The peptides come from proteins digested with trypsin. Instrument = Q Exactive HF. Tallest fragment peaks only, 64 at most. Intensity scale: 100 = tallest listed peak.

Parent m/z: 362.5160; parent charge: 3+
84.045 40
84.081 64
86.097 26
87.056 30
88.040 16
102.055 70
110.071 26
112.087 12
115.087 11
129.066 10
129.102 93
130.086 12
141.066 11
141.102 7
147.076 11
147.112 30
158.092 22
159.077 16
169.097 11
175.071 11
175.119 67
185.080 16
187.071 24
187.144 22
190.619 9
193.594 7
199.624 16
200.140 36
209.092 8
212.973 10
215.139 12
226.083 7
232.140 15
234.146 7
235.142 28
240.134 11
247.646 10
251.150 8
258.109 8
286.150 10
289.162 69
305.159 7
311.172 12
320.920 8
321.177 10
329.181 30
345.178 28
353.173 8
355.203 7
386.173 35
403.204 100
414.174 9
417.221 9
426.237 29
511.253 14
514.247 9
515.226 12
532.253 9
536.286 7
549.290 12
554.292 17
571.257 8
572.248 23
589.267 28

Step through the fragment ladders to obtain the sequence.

In neutral form, the 3+ precursor at m/z 362.5160 has a mass of 1084.526 Da.

y series | from C-terminus | start H2O + H+ (19.018):
y1 175.119: +156.101 = R
y2 232.140: +57.021 = G
y3 289.162: +57.022 = G
y4 403.204: +114.042 = N
y5 532.253: +129.049 = E
y6 589.267: +57.014 = G
What remains between the final y ion and the whole peptide (MH+)? 496.27 = a gap of unknown composition

The b series is read from the N-terminus and starts from a proton (1.007):
b2 200.140: +199.133 = a mass that would fit A + K
b3 329.181: +129.041 = E
b4 426.237: +97.056 = P
b(n) 554.292: +128.055 = a mass that would fit Q, or A + G

Between the cleavages of b 426.237 and y 589.267, by the precursor mass: 71.04 = A

Sequence with mass gaps: [gap 199.133]EPAGENGGR.

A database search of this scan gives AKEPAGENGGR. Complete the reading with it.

The gap of 199.133 is AK, calculated 199.132.
Its calculated mass is 1084.526 Da, and the precursor gives 1084.526.

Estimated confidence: confident
Assigned peaks: y4 = 403.204 | Imm-E = 102.055 | y3 = 289.162 | y1 = 175.119 | Imm-K-17 = 84.081 | Imm-E-18 = 84.045 | b2 = 200.140 | y4-17 = 386.173 | b3 = 329.181 | Imm-N = 87.056 | b4 = 426.237 | y6 = 589.267 | GE internal = 187.071 | y6-17 = 572.248 | y1-17 = 158.092 | b6 = 554.292 | GE-28 internal = 159.077 | y2 = 232.140 | Imm-R-17 = 112.087 | y5-17 = 515.226 | b3-18 = 311.172 | b5-18^2+ = 240.134 | PA internal = 169.097 | AG internal = 129.066 | y5 = 532.253 | AGE internal = 258.109 | y6-18 = 571.257 | b6-18 = 536.286 | PA-28 internal = 141.102 | y4-17^2+ = 193.594